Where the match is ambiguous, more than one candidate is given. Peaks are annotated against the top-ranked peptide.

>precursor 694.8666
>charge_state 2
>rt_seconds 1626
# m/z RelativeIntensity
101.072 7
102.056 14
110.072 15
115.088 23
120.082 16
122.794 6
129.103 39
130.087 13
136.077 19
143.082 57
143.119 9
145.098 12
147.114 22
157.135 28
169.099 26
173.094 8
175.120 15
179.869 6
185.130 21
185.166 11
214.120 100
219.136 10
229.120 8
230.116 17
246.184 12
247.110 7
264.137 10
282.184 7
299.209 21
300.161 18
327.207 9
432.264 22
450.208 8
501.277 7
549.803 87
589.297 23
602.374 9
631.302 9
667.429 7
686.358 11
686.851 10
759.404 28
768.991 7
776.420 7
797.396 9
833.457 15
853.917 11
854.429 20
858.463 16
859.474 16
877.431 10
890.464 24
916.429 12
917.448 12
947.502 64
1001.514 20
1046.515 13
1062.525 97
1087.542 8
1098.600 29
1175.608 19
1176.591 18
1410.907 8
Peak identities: 115.088 -> a2; 129.103 -> y1-H2O; 130.087 -> y1-NH3; 143.082 -> b2; 147.114 -> y1; 157.135 -> internal AL-CO; 185.130 -> internal AL; 214.120 -> b3; 229.120 -> internal LD; 246.184 -> y2; 299.209 -> a4; 327.207 -> b4; 432.264 -> y3; 602.374 -> y5; 686.358 -> p-NH3^2; 759.404 -> y7-NH3; 776.420 -> y7; 833.457 -> y8; 890.464 -> y9; 947.502 -> y10; 1062.525 -> y11; 1175.608 -> y12
What it could be:
#1 AAALDGGGSSGLWVK (99%)
Monoisotopic mass: 1387.7096 Da
Precursor mass error: +6.5 ppm
Explained intensity: 52%
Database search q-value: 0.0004
Source protein: Copper amine oxidase N-terminal domain-containing protein (SAMN02745219_02176, A0A1M6I0Y8)
Neutral mass: 1387.719 Da
Stretches of unproven order: G11-L12

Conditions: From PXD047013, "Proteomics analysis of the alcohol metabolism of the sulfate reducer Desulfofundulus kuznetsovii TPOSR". The sample material stems from Desulfofundulus sp. TPOSR. Sample details: strain: TPOSR (DSM 110707); genome: GCF_011393055.1; material: cells; treatment: methanol (20 mM) as electron donor; time: mid-exponential phase. Protein digestion was performed with trypsin. Peptides were fragmented with HCD and the spectra were recorded on Orbitrap Exploris 480.